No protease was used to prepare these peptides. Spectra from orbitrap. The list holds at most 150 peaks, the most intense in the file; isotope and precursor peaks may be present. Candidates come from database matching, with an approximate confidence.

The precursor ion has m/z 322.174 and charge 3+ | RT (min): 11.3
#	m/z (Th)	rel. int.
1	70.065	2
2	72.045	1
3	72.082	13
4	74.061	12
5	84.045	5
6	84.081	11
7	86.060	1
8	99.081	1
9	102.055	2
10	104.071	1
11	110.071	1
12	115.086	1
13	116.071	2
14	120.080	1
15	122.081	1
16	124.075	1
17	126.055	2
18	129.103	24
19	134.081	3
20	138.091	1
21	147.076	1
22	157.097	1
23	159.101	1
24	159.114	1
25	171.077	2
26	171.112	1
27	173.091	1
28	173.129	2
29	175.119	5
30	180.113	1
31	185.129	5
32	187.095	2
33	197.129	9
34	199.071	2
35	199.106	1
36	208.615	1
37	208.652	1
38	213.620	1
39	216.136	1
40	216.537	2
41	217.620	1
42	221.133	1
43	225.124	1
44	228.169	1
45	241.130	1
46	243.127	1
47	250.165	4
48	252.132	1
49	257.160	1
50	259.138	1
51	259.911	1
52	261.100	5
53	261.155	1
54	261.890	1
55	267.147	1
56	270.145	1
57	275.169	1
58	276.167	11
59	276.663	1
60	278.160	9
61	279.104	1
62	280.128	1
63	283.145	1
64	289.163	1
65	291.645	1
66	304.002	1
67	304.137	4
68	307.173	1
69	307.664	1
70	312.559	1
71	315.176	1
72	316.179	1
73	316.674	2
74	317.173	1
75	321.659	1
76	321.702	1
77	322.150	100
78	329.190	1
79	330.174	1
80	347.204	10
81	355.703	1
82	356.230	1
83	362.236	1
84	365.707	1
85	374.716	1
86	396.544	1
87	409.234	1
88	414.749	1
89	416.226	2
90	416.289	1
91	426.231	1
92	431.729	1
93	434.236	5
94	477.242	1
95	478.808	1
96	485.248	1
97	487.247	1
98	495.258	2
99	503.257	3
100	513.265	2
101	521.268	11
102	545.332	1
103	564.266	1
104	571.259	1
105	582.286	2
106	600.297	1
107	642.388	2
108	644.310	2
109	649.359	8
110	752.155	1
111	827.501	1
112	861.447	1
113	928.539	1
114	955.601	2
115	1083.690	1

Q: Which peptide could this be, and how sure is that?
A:
1) ESVKSSATR, probability 99%

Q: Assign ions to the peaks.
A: 175.12 [y1 +R] | 276.17 [y2 +T] | 347.20 [y3 +A] | 434.24 [y4 +S] | 217.62 [y4²⁺] | 521.27 [y5 +S] | 649.36 [y6 +K] | 374.72 [y7²⁺ +V] | 259.14 [y2-NH3] | 329.19 [y3-H2O] | 330.17 [y3-NH3] | 416.23 [y4-H2O] | 208.62 [y4-H2O²⁺] | 503.26 [y5-H2O] | 252.13 [y5-H2O²⁺] | 316.67 [y6-NH3²⁺] | 365.71 [y7-H2O²⁺] | 409.23 [y8-H2O²⁺] | 199.07 [b2-H2O] | 426.23 [b4-H2O] | 213.62 [b4-H2O²⁺] | 513.27 [b5-H2O] | 600.30 [b6-H2O] | 102.06 [a1] | 72.08 [V immonium] | 74.06 [T immonium] | 84.05 [E-H2O immonium] | 84.08 [K-NH3 immonium] | 317.17 [y6-NH3²⁺ iso1]

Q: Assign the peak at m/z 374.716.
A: Peak at m/z 374.716, assigned y7²⁺: the last 7 residues (VKSSATR), charge 2+.

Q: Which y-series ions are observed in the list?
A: y1, y2, y3, y4, y5, y6 and y7.